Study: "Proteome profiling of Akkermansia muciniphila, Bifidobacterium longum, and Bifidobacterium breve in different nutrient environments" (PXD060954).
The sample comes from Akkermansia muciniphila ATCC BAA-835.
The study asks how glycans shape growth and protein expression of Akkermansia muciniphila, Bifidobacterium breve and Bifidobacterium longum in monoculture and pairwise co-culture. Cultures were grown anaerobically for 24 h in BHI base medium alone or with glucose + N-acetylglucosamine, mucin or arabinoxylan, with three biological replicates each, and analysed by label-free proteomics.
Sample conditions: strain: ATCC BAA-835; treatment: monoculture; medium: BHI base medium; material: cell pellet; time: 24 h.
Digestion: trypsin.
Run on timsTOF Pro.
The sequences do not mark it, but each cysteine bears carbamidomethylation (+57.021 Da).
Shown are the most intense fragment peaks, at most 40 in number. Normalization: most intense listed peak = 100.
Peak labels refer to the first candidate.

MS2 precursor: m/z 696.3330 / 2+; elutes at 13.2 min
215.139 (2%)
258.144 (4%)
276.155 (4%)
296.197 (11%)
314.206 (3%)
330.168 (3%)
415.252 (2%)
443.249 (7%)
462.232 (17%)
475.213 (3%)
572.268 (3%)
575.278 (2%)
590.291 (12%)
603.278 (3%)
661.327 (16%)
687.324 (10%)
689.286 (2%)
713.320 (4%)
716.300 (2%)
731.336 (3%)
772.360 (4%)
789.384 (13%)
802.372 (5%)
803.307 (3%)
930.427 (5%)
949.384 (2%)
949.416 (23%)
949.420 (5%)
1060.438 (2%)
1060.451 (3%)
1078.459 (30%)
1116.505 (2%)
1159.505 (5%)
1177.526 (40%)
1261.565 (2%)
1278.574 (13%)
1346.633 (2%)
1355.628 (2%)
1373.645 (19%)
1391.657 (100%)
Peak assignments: y2 276.155; y3 462.232; y4 590.291; y5 661.327; y6 789.384; y7 949.420; y7++ 475.213; y8 1078.459; y9 1177.526; y10 1278.574; b2 215.139; b3 314.206; b4 443.249; b5 603.278; b6 731.336; b7 802.372; b8 930.427; b9 1116.505; y2-H2O 258.144; y6-NH3 772.360; y8-H2O 1060.451; y9-H2O 1159.505; b3-H2O 296.197; b6-H2O 713.320; a4 415.252; precursor-H2O++ 687.324; precursor 1391.657; int TVE 330.168
Matches: {"LTVECQAQWEK": "99%"}
Mods: only the fixed ones
Formula: C60H94N16O20S
Matched intensity: 84%
Bond coverage: 9 of 10
Taxon: Akkermansia muciniphila
Observed mass: 1390.651 Da